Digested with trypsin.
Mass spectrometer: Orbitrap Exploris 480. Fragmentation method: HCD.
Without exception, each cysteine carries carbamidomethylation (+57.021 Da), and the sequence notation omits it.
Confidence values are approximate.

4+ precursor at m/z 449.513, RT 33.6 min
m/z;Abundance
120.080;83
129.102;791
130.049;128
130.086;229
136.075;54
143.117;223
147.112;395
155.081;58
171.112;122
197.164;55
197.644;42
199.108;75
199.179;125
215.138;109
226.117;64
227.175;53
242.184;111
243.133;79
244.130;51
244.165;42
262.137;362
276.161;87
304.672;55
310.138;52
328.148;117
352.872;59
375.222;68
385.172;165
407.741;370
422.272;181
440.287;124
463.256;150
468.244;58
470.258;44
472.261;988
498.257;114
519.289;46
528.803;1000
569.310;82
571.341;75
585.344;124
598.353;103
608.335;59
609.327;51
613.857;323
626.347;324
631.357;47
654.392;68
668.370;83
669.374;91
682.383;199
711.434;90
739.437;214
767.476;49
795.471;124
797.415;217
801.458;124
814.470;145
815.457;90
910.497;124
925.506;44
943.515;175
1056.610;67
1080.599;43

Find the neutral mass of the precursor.
It comes to 1794.023 Da, via (m/z − 1.00728) × 4.

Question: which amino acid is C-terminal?
Lysine, i.e. K.

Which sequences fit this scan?
KIPTEGLIESRPVIDK, 99%

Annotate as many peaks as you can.
147.11 y1; 262.14 y2; 375.22 y3; 571.34 y5; 814.47 y7; 407.74 y7++; 943.52 y8; 472.26 y8++; 1056.61 y9; 528.80 y9++; 352.87 y9+++; 585.34 y10++; 613.86 y11++; 242.18 b2; 440.29 b4; 626.35 b6; 739.44 b7; 129.10 y1-H2O; 130.09 y1-NH3; 244.13 y2-H2O; 925.51 y8-H2O; 463.26 y8-H2O++; 669.37 y12-H2O++; 422.27 b4-H2O; 276.16 b5-H2O++; 608.34 b6-H2O; 609.33 b6-NH3; 304.67 b6-H2O++; 598.35 a6; 711.43 a7; 143.12 int. GL-CO; 171.11 int. GL; 199.11 int. PT; 199.18 int. LI-CO; 215.14 int. IE-CO; 227.18 int. LI; 243.13 int. IE; 310.14 int. PTE-H2O; 328.15 int. PTE; 385.17 int. PTEG; 498.26 int. PTEGL

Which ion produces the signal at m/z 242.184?
The ion observed at m/z 242.184 is b2. It represents the first 2 residues (KI), charge 1+.